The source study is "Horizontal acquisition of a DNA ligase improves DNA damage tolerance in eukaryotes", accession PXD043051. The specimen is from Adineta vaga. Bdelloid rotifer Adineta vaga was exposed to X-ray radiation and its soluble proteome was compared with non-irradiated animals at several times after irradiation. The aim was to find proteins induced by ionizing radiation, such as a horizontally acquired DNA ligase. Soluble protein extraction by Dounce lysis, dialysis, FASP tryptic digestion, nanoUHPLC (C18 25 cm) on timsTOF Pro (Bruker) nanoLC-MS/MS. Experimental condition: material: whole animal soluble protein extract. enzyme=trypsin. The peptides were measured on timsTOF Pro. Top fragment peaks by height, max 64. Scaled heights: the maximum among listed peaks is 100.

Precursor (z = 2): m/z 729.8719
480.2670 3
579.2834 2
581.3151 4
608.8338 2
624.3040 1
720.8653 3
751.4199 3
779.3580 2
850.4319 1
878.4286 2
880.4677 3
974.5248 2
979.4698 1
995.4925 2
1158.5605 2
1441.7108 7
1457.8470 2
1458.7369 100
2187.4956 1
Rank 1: KTAYDEAVTPAHR, probability 0.99
Modifications: none; Chemical formula: C63H99N19O21; Precursor mass error: +2.0 ppm; Explained intensity: 88%; Bond coverage: 7 of 12; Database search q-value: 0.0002; Neutral mass: 1457.729 Da
Marked peaks: y4 480.2670; b5 579.2834; y5 581.3151; precursor-H2O++ 720.8653; y7 751.4199; b7 779.3580; a8 850.4319; b8 878.4286; y8 880.4677; b9 979.4698; y9 995.4925; y10 1158.5605; precursor 1458.7369